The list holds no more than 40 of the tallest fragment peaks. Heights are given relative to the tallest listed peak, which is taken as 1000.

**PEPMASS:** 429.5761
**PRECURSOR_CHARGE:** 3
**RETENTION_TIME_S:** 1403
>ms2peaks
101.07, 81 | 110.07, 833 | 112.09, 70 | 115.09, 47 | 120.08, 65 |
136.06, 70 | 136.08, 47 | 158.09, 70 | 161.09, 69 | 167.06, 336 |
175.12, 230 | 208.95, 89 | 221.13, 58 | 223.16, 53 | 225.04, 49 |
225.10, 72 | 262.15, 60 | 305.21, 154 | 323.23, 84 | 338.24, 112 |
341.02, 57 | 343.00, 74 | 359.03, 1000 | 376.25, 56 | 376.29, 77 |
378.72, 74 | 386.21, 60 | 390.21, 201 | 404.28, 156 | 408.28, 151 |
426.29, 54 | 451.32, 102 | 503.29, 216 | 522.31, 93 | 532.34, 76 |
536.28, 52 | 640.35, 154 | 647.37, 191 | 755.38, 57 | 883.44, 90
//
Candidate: (+304.21)-VQDHIQSR
Match probability: 99%
Mass error: +0.1 ppm
Share of listed intensity explained: 48%
Bond coverage: 7 of 7
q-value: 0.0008
Order taken from the database: none
Fragment assignments: y1 (175.12), y2 (262.15), y3 (390.21), y4 (503.29), y5 (640.35), y6 (755.38), y7 (883.44), b1 (404.28), b2 (532.34), b3 (647.37), y1-NH3 (158.09), a1 (376.29), imm Q (101.07), imm H (110.07), imm R-NH3 (112.09), intact tag (305.21)

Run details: The sample material stems from Homo sapiens. The protease used was trypsin. MS instrument: Q Exactive | fragmentation: HCD.